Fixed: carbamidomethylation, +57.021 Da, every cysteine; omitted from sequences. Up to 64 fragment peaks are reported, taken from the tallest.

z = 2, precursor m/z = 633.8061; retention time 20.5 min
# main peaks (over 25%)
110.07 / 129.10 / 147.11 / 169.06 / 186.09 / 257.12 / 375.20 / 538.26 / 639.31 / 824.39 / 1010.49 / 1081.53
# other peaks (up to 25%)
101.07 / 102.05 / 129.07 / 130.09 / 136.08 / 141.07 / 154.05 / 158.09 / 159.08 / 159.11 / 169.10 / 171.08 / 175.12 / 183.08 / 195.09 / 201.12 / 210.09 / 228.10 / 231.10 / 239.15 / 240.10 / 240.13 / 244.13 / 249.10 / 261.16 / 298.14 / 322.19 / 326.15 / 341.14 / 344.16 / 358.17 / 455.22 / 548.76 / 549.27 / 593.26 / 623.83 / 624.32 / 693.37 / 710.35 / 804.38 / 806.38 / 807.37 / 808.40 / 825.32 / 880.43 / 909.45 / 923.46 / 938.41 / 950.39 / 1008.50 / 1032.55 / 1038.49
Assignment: GQASVNATYNNK
Assignment confidence: 99%
Precursor error: -1.9 ppm
Identified fragments:
| m/z | ion |
|---|---|
| 147.11 | y1+ |
| 261.16 | y2+ |
| 375.20 | y3+ |
| 538.26 | y4+ |
| 639.31 | y5+ |
| 710.35 | y6+ |
| 824.39 | y7+ |
| 923.46 | y8+ |
| 1010.49 | y9+ |
| 1081.53 | y10+ |
| 186.09 | b2+ |
| 257.12 | b3+ |
| 344.16 | b4+ |
| 129.10 | y1-H2O+ |
| 130.09 | y1-NH3+ |
| 244.13 | y2-NH3+ |
| 358.17 | y3-NH3+ |
| 806.38 | y7-H2O+ |
| 807.37 | y7-NH3+ |
| 169.06 | b2-NH3+ |
| 240.10 | b3-NH3+ |
| 326.15 | b4-H2O+ |
| 158.09 | a2+ |
| 141.07 | int AS-H2O |
| 159.08 | int AS |
| 101.07 | immonium Q |
| 136.08 | immonium Y |

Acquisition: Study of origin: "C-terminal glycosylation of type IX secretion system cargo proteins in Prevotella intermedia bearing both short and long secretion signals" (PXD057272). The sample originates from Prevotella intermedia ATCC 25611 = DSM 20706. Digest: trypsin. The peptides were measured on Orbitrap Fusion Lumos.